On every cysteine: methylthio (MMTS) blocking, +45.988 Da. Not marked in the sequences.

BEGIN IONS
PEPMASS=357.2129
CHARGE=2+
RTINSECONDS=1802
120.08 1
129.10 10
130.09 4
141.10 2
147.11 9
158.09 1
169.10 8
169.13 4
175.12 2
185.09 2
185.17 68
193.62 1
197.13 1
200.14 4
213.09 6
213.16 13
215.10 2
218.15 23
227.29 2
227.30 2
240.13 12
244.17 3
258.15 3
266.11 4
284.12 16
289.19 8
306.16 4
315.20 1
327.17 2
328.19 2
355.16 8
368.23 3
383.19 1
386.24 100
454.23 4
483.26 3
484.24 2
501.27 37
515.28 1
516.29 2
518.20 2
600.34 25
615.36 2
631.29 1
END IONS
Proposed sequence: LVDPAAK - 99%
Mods: none
Precursor mass error: -1.0 ppm
Explained intensity: 90%
Backbone bonds with an ion: 6 of 6
Protein match: Probable disease resistance protein At5g45510 (At5g45510, Q8VZC7)
Location: 181-187
Protein's organism: Arabidopsis thaliana
Measured neutral mass: 712.411 Da
Matched peaks:
ion	m/z
y1	147.11
y2	218.15
y3	289.19
y4	386.24
y4²⁺	193.62
y5	501.27
y6	600.34
b2	213.16
b3	328.19
y1-H2O	129.10
y1-NH3	130.09
y2-H2O	200.14
y4-H2O	368.23
y5-H2O	483.26
y5-NH3	484.24
a2	185.17
int. PA-CO	141.10
int. PA	169.10
int. DP-CO	185.09
int. DP	213.09
int. VD	215.10
int. PAA	240.13
int. DPA	284.12
int. DPAA	355.16
int. VDPA	383.19

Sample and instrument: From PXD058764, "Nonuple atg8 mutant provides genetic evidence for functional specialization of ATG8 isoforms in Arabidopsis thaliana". The sample was sourced from Arabidopsis thaliana. Experimental condition: strain: Col-0; material: seedlings, 7-day-old; extract: streptavidin pull-down of biotinylated proteins, on-bead trypsin digest. The digesting enzyme was trypsin. Mass spectrometer: Orbitrap Exploris 480. Fragmentation method: HCD.